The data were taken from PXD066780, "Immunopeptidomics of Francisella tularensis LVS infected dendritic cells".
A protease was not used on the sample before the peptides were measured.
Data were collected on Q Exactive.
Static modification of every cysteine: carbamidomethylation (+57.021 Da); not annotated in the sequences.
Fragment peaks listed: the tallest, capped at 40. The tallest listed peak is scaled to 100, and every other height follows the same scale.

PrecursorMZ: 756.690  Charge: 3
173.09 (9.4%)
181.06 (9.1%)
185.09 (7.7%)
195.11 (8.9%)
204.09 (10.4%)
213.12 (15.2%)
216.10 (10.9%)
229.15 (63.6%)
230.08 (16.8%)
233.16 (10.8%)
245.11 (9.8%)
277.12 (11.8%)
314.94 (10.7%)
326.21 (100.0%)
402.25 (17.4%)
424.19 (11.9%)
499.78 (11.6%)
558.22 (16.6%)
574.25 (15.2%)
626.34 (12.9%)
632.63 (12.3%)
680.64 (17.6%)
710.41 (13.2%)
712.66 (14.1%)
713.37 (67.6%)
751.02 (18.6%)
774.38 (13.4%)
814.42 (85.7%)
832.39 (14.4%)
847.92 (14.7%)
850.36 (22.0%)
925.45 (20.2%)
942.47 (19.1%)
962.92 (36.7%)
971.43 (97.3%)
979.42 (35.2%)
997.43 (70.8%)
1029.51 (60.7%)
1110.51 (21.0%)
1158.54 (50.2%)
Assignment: DNSKEFEFIESQTSSHRIN (99%)
Calculated mass: 2267.0455 Da; Matched intensity: 55%; Bond coverage: 12 of 18; Organism: Mus musculus; Neutral mass: 2267.048 Da
Ion assignments: y7 814.42, b8 997.43, y6 713.37, y9 1029.51, y10 1158.54, b8-H2O 979.42, b7 850.36, b9 1110.51, y8-NH3 925.45, y8 942.47, precursor-NH3 3+ 751.02, y3 402.25, b2 230.08, b5 574.25, y14 2+ 847.92, y13 2+ 774.38, y5 626.34, FEF internal 424.19, EF internal 277.12, SQ internal 216.10